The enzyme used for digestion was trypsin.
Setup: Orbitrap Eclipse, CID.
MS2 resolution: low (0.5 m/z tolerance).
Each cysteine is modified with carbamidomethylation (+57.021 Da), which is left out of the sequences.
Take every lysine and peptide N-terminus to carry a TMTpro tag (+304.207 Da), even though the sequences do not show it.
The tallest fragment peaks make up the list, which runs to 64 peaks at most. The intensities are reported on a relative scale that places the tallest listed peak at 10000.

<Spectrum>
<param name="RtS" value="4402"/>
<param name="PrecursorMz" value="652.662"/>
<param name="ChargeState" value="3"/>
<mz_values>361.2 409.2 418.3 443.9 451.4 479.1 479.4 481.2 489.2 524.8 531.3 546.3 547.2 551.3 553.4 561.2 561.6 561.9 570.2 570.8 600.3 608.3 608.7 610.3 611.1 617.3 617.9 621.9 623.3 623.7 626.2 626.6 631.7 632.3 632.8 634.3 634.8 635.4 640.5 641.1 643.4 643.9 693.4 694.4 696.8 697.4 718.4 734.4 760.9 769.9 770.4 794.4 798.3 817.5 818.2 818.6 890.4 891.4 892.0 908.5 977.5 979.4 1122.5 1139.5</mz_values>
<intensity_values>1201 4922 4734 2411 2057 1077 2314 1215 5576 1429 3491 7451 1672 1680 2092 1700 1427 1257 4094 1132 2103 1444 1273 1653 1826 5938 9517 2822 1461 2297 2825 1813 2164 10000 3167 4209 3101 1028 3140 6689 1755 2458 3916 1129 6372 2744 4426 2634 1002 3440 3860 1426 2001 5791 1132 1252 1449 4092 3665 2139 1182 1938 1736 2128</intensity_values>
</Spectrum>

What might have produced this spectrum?
1) AVADGVCANTFGAGWR (prob. 99%)

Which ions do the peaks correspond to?
| m/z | ion |
|---|---|
| 361.2 | y2 |
| 418.3 | y3 |
| 489.2 | y4 |
| 693.4 | y6 |
| 794.4 | y7 |
| 908.5 | y8 |
| 979.4 | y9 |
| 1139.5 | y10 |
| 570.2 | y10++ |
| 718.4 | b5 |
| 817.5 | b6 |
| 977.5 | b7 |
| 524.8 | b8++ |
| 632.3 | b10++ |
| 734.4 | b12++ |
| 770.4 | b13++ |
| 798.3 | b14++ |
| 891.4 | b15++ |
| 643.4 | b4-H2O |
| 760.9 | b13-H2O++ |
| 546.3 | y5 or b3 |
| 696.8 | b11-H2O++ or y13-H2O++ |
| 694.4 | y6 isotope |

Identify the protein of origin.
Flagellar hook-length control protein FliK (KY5_7610, A0A291QM47), residues 117 to 132.

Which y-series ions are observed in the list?
y2, y3, y4, y6, y7, y8, y9 and y10.

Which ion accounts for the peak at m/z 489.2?
It is y4 at m/z 489.2: the last 4 residues (AGWR), charge 1+.

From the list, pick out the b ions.
b5, b6, b7, b8, b10, b12, b13, b14 and b15.